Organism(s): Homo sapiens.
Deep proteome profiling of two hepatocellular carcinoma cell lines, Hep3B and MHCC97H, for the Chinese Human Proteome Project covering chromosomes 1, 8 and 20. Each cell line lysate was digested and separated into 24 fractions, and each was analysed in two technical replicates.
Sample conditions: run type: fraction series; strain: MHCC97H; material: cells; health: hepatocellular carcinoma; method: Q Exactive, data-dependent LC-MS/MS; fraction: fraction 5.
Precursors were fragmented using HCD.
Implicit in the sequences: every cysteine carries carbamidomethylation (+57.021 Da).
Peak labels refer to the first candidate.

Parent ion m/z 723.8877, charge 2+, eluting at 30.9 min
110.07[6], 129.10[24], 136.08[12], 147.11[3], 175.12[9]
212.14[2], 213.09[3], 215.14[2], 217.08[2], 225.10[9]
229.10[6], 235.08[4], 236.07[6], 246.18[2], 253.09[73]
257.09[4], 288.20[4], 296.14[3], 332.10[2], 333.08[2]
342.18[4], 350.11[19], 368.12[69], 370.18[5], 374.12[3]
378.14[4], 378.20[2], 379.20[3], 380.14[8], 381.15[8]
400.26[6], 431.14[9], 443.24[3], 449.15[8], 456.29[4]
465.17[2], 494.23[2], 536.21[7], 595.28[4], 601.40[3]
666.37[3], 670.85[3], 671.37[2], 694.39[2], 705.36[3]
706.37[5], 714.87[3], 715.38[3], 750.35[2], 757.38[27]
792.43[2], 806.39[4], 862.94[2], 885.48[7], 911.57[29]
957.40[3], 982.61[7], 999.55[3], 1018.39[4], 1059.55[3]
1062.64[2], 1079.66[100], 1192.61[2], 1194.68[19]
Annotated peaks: {"110.07": "immonium H", "175.12": "y1", "213.09": "internal DP", "225.10": "a2", "235.08": "b2-H2O", "253.09": "b2", "288.20": "y2", "350.11": "b3-H2O", "368.12": "b3", "456.29": "y8 2+", "465.17": "b4", "536.21": "b5", "601.40": "y5", "666.37": "y12 2+", "715.38": "prec-NH3 2+", "911.57": "y8", "982.61": "y9", "1079.66": "y10", "1194.68": "y11"}
Putative peptide: DHDPAPNVTVLLR (99%)
Molecular formula: C63H103N19O20 | Calculated monoisotopic mass: 1445.7627 Da | Precursor error: -1.3 ppm | Protein: Ribosome-binding protein 1 (RRBP1, Q9P2E9) | Residues: 85-97 | Protein's organism: Homo sapiens | Order not fixed by the main ion series: P6-V8, T9-L11